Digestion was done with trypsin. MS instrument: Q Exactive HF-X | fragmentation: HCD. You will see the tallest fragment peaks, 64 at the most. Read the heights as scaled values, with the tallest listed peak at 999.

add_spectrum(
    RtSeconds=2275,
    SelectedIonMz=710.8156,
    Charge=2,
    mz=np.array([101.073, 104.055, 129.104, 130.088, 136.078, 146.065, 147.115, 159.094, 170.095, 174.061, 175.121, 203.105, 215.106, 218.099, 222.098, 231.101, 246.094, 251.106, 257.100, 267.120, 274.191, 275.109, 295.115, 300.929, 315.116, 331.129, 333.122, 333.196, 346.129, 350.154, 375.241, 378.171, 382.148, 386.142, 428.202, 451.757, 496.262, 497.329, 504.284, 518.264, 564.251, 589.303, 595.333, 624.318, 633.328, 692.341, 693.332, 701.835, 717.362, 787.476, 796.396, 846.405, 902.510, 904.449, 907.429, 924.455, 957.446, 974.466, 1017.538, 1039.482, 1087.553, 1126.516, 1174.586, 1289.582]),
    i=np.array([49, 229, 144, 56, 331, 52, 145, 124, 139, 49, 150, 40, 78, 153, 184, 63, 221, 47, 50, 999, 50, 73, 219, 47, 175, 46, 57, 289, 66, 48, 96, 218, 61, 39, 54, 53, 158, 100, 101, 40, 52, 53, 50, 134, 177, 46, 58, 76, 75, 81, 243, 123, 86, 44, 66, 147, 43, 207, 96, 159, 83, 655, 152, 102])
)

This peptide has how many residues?
It has 11 residues.

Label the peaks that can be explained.
175.12 [y1], 375.24 [y3], 504.28 [y4], 633.33 [y5], 796.40 [y6], 924.46 [y7], 1039.48 [y8], 1126.52 [y9], 1289.58 [y10], 295.12 [b2], 382.15 [b3], 907.43 [y7-NH3], 267.12 [a2], 251.11 [internal YS], 331.13 [internal SDQ], 346.13 [internal EES], 101.07 [Q immonium], 104.06 [M immonium], 136.08 [Y immonium]

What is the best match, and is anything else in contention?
{"MYSDQYEESIR": "confident"}
Probable second peptide in the scan: NMSIQEQADEVR [z=2] - 246.09 [b2], 274.19 [y2], 518.26 [y4], 589.30 [y5], 717.36 [y6], 846.41 [y7], 974.47 [y8], 1087.55 [y9], 1174.59 [y10]